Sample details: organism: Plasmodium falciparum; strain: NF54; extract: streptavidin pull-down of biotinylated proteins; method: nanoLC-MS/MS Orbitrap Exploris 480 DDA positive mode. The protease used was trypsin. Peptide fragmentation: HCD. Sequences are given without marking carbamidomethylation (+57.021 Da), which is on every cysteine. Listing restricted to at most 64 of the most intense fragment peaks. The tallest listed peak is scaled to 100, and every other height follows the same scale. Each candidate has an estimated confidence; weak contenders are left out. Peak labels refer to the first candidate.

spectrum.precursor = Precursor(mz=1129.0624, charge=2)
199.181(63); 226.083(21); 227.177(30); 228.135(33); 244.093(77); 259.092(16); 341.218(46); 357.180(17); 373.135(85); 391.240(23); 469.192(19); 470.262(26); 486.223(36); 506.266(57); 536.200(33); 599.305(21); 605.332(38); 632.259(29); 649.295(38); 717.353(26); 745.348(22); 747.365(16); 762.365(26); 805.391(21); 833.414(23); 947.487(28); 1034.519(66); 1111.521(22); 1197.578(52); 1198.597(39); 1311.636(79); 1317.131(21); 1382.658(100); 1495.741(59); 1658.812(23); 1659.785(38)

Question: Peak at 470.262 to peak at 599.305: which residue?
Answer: It works out to 129.043, which fits glutamate (E) (residue mass 129.043).

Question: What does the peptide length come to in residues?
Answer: Length: 19 residues.

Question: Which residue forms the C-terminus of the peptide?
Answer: Lysine [K].

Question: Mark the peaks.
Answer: 199.181 [a2] | 226.083 [int. NE-H2O] | 227.177 [b2] | 228.135 [int. IN] | 244.093 [int. NE] | 259.092 [int. EE] | 341.218 [b3] | 357.180 [int. INE] | 373.135 [int. NEE] | 391.240 [y3] | 470.262 [b4] | 486.223 [int. INEE] | 506.266 [y4] | 536.200 [int. NEEY] | 599.305 [b5] | 605.332 [y5] | 745.348 [b6-NH3] | 762.365 [b6] | 947.487 [y8] | 1034.519 [y9] | 1197.578 [y10] | 1311.636 [y11] | 1382.658 [y12] | 1495.741 [y13] | 1658.812 [y14]

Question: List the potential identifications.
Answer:
* IINEEYLANYSNDIVDMIK	99%

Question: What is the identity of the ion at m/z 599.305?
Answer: That peak, m/z 599.305, is b5: the first 5 residues (IINEE), charge 1+.

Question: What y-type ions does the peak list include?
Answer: y3, y4, y5, y8, y9, y10, y11, y12, y13 and y14.

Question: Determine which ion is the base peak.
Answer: The peak at m/z 1382.658 is the ion y12, which here means the last 12 residues (ANYSNDIVDMIK), charge 1+.

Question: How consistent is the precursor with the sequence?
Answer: Calculated m/z 1129.0565 implies an error of +5.2 ppm.